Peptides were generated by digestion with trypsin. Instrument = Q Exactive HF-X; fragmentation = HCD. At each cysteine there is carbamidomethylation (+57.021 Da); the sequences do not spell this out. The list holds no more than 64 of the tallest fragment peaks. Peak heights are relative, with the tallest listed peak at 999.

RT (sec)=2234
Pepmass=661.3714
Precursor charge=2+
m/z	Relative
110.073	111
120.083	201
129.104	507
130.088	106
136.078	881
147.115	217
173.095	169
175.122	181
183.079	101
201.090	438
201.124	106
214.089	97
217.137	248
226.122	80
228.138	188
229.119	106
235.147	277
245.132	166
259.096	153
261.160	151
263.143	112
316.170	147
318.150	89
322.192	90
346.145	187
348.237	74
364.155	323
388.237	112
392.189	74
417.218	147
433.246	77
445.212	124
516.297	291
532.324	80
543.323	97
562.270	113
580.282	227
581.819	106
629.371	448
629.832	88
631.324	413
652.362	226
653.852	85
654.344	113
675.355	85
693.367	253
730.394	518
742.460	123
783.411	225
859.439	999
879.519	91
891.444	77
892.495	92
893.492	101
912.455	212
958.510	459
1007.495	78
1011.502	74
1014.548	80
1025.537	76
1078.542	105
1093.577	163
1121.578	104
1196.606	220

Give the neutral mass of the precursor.
Evaluating 2 × (m/z − 1.00728) gives 1320.728 Da.

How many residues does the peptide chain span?
Peptide length = 12 residues.

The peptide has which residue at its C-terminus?
Lysine (K)

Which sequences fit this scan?
EELAHIPVTANK [99%]

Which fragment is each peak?
Imm-H 110.073 | y1-H2O 129.104 | y1-NH3 130.088 | y1 147.115 | b2 259.096 | y2 261.160 | y4 433.246 | y10²⁺ 532.324 | b5-H2O 562.270 | b5 580.282 | y6 629.371 | p-H2O²⁺ 652.362 | b6-H2O 675.355 | b6 693.367 | y7 742.460 | y8 879.519